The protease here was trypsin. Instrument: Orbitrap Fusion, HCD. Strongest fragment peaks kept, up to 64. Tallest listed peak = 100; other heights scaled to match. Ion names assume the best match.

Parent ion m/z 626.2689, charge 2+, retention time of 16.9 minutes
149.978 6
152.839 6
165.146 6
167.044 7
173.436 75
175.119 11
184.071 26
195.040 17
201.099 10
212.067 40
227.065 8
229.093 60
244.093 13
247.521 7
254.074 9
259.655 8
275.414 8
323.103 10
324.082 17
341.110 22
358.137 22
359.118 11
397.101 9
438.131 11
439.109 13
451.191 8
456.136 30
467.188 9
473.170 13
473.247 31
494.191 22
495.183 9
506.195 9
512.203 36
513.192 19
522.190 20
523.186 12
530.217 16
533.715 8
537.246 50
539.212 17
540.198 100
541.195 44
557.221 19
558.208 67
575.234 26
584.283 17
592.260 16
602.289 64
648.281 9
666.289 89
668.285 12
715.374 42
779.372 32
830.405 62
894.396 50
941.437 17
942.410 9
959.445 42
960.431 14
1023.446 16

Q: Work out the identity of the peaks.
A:
* 175.119 = y_1
* 537.246 = y_4
* 666.289 = y_5
* 779.372 = y_6
* 894.396 = y_7
* 1023.446 = y_8
* 229.093 = b_2
* 358.137 = b_3
* 473.170 = b_4
* 473.247 = y_4-CH4SO
* 602.289 = y_5-CH4SO
* 648.281 = y_5-H2O
* 715.374 = y_6-CH4SO
* 830.405 = y_7-CH4SO
* 959.445 = y_8-CH4SO
* 212.067 = b_2-NH3
* 341.110 = b_3-NH3
* 456.136 = b_4-NH3
* 201.099 = a_2
* 359.118 = int NED

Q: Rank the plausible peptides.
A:
* NNEDIESM[Oxidation]QR	very strong, 99%

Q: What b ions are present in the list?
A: b2, b3 and b4.

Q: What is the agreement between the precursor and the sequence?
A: Since the calculated m/z is 626.2671, the error works out to +2.8 ppm.